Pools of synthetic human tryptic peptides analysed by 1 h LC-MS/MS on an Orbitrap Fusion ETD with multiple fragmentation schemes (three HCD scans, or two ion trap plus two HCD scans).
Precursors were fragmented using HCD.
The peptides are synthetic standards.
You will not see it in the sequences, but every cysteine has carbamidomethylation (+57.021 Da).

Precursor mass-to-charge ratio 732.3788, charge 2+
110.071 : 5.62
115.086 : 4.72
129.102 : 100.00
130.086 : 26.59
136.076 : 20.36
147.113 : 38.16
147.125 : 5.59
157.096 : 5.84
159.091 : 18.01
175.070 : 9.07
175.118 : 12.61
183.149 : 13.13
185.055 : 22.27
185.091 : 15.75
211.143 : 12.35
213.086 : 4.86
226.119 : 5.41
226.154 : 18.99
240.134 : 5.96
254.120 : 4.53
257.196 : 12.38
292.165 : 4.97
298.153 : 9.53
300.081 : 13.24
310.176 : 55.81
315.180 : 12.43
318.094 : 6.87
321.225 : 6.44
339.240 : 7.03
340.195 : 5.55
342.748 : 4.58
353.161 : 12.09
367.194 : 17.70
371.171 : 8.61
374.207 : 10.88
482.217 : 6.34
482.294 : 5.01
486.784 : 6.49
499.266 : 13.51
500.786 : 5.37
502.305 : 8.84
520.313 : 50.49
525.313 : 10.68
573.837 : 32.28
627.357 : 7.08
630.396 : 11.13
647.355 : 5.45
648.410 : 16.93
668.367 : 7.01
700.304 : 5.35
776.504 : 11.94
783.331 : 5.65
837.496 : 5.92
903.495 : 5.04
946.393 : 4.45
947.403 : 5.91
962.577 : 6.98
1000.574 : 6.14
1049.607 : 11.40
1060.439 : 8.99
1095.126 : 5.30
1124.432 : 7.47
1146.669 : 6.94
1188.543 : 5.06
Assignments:
147.11	y1
310.18	y2
520.31	y4
648.41	y5
776.50	y6
962.58	y7
1049.61	y8
525.31	y8++
1146.67	y9
573.84	y9++
318.09	b3
129.10	y1-H2O
130.09	y1-NH3
292.17	y2-H2O
502.31	y4-H2O
185.06	b2-H2O
300.08	b3-H2O
175.07	a2
157.10	int. PS-CO
183.15	int. PI-CO
185.09	int. PS
211.14	int. PI
213.09	int. DP
226.15	int. KP
257.20	int. KK
315.18	int. WK
339.24	int. KPI
353.16	int. PSW-H2O
371.17	int. PSW
374.21	int. PIY
499.27	int. PSWK
627.36	int. PSWKK
136.08	Y immonium
159.09	W immonium
Peptide: DSDPSWKKPIYK (confident, 99%)
PTMs: none
Elemental formula: C68H102N16O20
Bonds covered: 8 of 11
Observed mass: 1462.743 Da
Stretches of unproven order: D1-D3, P9-I10